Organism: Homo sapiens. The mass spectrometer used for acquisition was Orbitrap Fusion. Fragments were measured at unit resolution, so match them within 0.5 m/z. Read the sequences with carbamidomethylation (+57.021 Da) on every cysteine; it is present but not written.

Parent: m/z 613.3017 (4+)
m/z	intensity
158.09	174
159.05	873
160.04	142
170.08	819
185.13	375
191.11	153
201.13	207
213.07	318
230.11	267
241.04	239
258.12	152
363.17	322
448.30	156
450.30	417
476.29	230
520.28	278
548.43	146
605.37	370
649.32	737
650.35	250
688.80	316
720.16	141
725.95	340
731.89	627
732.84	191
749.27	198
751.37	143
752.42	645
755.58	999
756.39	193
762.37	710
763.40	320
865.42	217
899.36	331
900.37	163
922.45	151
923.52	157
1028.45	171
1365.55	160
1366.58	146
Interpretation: WAETVR(+10.01)PEEVSQEHIETAYR(+10.01)
Probability correct: 99%
Other contenders: nothing close
PTMs: a heavy SILAC label on R6 and a heavy SILAC label on R20
Molecular formula: C94[13C]12H160N22[15N]8O36
Mass error: +0.0 ppm
Backbone bonds with an ion: 10 of 19
Source protein: Ubiquitin carboxyl-terminal hydrolase 48 (USP48, Q86UV5)
Order not fixed by the main ion series: T4-E9, V10-Q12, T17-Y19
Fragment ions: 755.58 [y19 3+], 159.05 [imm(W)], 649.32 [y5], 762.37 [y6], 731.89 [y18 3+], 450.30 [y7 2+], 185.13 [y1], 899.36 [y7], 763.40 [y6 iso1], 688.80 [y17 3+], 520.28 [y4], 230.11 [a2], 650.35 [y5 iso1], 1028.45 [y8], 900.37 [y7 iso1], 923.52 [y15-H2O 2+], 448.30 [y11 3+], 258.12 [b2]